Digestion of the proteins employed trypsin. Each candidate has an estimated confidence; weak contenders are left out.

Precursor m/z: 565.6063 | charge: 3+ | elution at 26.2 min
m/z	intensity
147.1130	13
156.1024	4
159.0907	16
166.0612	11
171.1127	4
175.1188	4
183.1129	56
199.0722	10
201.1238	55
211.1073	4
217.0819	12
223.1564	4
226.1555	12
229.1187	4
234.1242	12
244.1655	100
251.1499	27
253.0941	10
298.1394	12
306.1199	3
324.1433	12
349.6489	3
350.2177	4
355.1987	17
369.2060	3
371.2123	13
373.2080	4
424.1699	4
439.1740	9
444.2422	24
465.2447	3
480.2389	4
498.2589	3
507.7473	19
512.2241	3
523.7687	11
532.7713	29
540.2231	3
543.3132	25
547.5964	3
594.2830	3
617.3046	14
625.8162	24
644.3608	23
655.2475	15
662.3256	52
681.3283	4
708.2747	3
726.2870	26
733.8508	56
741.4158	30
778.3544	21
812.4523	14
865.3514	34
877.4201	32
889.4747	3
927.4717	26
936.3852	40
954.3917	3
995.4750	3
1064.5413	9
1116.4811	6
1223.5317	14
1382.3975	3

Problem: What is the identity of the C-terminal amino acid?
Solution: Lysine (K).

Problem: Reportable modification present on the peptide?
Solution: None to report.

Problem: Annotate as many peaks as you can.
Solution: 147.1130 y1 +K, 244.1655 y2 +P, 373.2080 y3 +E, 444.2422 y4 +A, 543.3132 y5 +V, 644.3608 y6 +T, 741.4158 y7 +P, 371.2123 y7^2, 812.4523 y8 +A, 927.4717 y9 +D, 1064.5413 y10 +H, 532.7713 y10^2, 625.8162 y11^2 +W, 733.8508 y13^2 +SE, 229.1187 b2 +EV, 954.3917 b8, 226.1555 y2-H2O, 355.1987 y3-H2O, 523.7687 y10-H2O^2, 617.3046 y11-NH3^2, 681.3283 y12-H2O^2, 211.1073 b2-H2O, 298.1394 b3-H2O, 865.3514 b7-H2O, 936.3852 b8-H2O, 201.1238 a2, 171.1127 int VA, 199.0722 int SE-H2O, 217.0819 int SE, 253.0941 int HD, 324.1433 int WH, 439.1740 int WHD, 498.2589 int PTVAE, 540.2231 int SEWH, 159.0907 immonium W

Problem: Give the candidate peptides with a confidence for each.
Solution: EVSEWHDAPTVAEPK
Reliability: 0.99

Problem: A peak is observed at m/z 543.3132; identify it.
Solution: It is y5 at m/z 543.3132: the last 5 residues (VAEPK), charge 1+.

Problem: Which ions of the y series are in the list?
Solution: y1, y2, y3, y4, y5, y6, y7, y8, y9, y10, y11 and y13.

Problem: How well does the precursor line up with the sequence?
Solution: Expected m/z 565.6055; deviation +1.4 ppm.

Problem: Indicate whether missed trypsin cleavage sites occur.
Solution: No site was missed.